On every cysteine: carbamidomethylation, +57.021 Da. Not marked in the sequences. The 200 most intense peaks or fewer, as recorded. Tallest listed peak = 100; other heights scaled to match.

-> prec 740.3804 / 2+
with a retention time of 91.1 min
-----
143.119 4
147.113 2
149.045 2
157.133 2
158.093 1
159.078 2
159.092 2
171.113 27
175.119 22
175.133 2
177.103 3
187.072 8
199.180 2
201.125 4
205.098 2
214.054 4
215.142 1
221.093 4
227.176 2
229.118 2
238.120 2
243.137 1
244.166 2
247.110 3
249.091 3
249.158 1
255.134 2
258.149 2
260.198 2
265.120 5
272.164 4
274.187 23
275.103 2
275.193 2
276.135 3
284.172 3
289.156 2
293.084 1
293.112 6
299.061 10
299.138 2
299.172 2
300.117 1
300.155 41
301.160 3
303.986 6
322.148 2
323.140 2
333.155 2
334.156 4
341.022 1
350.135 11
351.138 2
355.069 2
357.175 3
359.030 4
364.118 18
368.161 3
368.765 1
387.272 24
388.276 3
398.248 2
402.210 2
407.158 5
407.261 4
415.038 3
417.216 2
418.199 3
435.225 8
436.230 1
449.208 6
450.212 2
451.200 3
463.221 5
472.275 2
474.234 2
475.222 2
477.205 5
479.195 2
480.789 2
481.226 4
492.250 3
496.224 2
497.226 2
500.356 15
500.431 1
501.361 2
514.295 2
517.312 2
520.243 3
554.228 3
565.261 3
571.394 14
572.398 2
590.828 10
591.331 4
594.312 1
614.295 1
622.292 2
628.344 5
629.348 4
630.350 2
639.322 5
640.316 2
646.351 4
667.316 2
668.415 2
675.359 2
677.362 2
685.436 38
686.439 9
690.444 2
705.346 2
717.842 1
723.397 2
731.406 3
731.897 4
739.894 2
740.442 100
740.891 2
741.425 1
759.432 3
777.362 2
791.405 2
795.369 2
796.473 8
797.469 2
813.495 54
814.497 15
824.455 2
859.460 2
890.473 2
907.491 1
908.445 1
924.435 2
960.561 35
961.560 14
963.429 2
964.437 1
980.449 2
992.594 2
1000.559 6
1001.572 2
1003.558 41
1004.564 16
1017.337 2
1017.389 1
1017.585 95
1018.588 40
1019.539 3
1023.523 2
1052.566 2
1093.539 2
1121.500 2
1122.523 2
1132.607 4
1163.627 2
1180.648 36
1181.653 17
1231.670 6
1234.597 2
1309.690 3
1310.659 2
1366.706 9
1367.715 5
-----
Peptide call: TM(ox)DLPFLEASALR [probable]
Chemical formula: C65H106N16O21S
Precursor mass error: +1.6 ppm
Cleavages seen: 7 of 12
Protein's organism: Bos taurus
Stretches of unproven order: T1-M2, P5-F6, A9-L12
Ion assignments:
158.093: y1-NH3
175.119: y1
221.093: a2
249.091: b2
364.118: b3
449.208: a4
450.212: a4 iso1
477.205: b4
517.312: y5
628.344: y6-H2O
629.348: y6-H2O iso1
630.350: y6-H2O iso2
646.351: y6
759.432: y7
1003.558: y9
1004.564: y9 iso1
1231.670: y11
Likely co-fragmented peptide: LGEYGFQNALIVR [z=2] - b2 171.113, y2 274.187, b3 300.155, y3 387.272, b4 463.221, y4 500.356, b5 520.243, y5 571.394, y6 685.436, b7 795.369, y7 813.495, y8 960.561, b9 980.449, y9 1017.585, b10 1093.539, y10 1180.648, y11 1309.690, y12 1366.706

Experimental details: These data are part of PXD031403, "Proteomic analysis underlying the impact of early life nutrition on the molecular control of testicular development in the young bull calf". Source species: Bos taurus. Recorded for this sample: material: testes parenchyma. Protease used: trypsin. Recorded with HCD fragmentation (instrument: Q Exactive).